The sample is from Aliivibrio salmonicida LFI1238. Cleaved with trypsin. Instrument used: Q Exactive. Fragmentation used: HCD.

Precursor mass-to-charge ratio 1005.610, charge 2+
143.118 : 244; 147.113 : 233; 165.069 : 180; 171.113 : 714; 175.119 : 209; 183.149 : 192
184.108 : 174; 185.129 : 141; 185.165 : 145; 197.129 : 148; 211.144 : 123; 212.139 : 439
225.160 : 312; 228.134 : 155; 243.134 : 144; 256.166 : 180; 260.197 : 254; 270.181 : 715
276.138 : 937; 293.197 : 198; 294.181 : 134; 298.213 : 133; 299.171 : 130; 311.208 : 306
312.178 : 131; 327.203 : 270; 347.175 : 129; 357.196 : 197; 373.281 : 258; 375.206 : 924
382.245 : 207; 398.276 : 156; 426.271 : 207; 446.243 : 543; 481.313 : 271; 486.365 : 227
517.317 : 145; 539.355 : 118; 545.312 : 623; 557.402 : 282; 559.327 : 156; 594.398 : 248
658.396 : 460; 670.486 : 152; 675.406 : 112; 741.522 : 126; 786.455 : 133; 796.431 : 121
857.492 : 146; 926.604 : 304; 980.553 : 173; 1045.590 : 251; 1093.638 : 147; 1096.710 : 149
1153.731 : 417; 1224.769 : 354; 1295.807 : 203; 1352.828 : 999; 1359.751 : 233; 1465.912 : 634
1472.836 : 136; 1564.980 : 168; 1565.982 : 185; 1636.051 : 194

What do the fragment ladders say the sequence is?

Precursor m/z = 1005.610, charge = 2+, neutral mass = 2009.205 Da.

Stepping through the y ions from the C-terminus, beginning from water plus a proton (19.018):
y1 147.113: +128.095 = K
y2 260.197: +113.084 = L/I
y3 373.281: +113.084 = L/I
y4 486.365: +113.084 = L/I
y5 557.402: +71.037 = A
y6 670.486: +113.084 = L/I
y7 741.522: +71.036 = A
y9 926.604: +185.082 = tentatively A + N, or G + Q, order unknown
y11 1096.710: +170.106 = tentatively A + V, or G + L/I, order unknown
y12 1153.731: +57.021 = G
y13 1224.769: +71.038 = A
y14 1295.807: +71.038 = A
y15 1352.828: +57.021 = G
y16 1465.912: +113.084 = L/I
y17 1564.980: +99.068 = V
Last y ion to whole peptide (MH+): 445.23 = an unresolved gap

b ladder as read from the N-terminus, with a proton (1.007) as the base:
b2 276.138: +275.131 = tentatively F + Q, or K + M(+15.99), order unknown
b3 375.206: +99.068 = V
b4 446.243: +71.037 = A
b5 545.312: +99.069 = V
b6 658.396: +113.084 = L/I
b(n) 786.455: +128.059 = tentatively Q, or A + G, order unknown
b(n) 857.492: +71.037 = A

What the steps support is <gap 275.131>VAVLGAAG<gap 170.106><gap 185.082>ALALLLK; they leave the rest open. Leu and Ile weigh the same, so both are written L.

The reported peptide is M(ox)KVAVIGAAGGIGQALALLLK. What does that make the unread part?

275.131 = M(ox)K (calculated 275.130)
170.106 = GI (calculated 170.106)
185.082 = GQ (calculated 185.080)
The whole peptide comes to 2009.207 Da, against 2009.205 measured.

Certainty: 0.99
Ions assigned: 143.118 [internal VA-CO], 147.113 [y1+], 171.113 [internal VA], 185.129 [internal AL], 212.139 [b2-CH4SO+], 228.134 [internal GGI], 256.166 [internal ALA], 260.197 [y2+], 270.181 [internal VAV], 276.138 [b2+], 298.213 [internal LAL], 299.171 [internal IGQ], 311.208 [b3-CH4SO+], 357.196 [b3-H2O+], 373.281 [y3+], 375.206 [b3+], 382.245 [b4-CH4SO+], 398.276 [internal KVAV], 446.243 [b4+], 481.313 [b5-CH4SO+], 486.365 [y4+], 517.317 [a5+], 545.312 [b5+], 557.402 [y5+], 594.398 [b6-CH4SO+], 658.396 [b6+], 670.486 [y6+], 741.522 [y7+], 786.455 [b8+], 857.492 [b9+], 926.604 [y9+], 1096.710 [y11+], 1153.731 [y12+], 1224.769 [y13+], 1295.807 [y14+], 1352.828 [y15+], 1465.912 [y16+], 1564.980 [y17+], 1565.982 [y17+ 13C]